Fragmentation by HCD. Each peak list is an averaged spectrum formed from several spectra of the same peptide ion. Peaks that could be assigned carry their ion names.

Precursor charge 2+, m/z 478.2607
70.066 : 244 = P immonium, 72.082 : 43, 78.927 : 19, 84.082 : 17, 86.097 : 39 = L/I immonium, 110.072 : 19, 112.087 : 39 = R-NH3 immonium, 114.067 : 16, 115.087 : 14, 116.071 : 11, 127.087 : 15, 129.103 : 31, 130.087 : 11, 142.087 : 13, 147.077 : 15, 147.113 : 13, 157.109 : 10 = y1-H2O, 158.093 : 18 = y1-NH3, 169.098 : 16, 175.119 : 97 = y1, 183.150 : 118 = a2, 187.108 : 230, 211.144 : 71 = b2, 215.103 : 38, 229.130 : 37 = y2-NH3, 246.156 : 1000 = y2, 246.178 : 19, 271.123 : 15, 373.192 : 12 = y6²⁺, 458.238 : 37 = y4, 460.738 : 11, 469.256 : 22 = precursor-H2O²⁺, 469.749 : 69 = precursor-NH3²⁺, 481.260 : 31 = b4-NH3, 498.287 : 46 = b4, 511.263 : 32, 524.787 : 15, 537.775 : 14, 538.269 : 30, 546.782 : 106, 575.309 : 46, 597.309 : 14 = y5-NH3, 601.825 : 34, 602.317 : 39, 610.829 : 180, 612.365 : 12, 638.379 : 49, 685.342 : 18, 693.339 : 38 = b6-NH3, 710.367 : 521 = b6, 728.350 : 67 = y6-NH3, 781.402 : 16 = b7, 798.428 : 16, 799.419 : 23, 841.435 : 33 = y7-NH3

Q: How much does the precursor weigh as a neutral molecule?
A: Neutral mass = 2 × (m/z − 1.00728) = 954.507 Da.

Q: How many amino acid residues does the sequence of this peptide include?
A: Its length is 8 residues.

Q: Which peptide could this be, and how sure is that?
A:
1) PLMRPDAR [very strong]

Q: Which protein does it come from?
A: Glycerol-3-phosphate dehydrogenase [NAD(P)+] (gpsA, P0A6S7), residues 97 to 104.

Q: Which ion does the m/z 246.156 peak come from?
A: Identity of m/z 246.156: y2 - the last 2 residues (AR), charge 1+.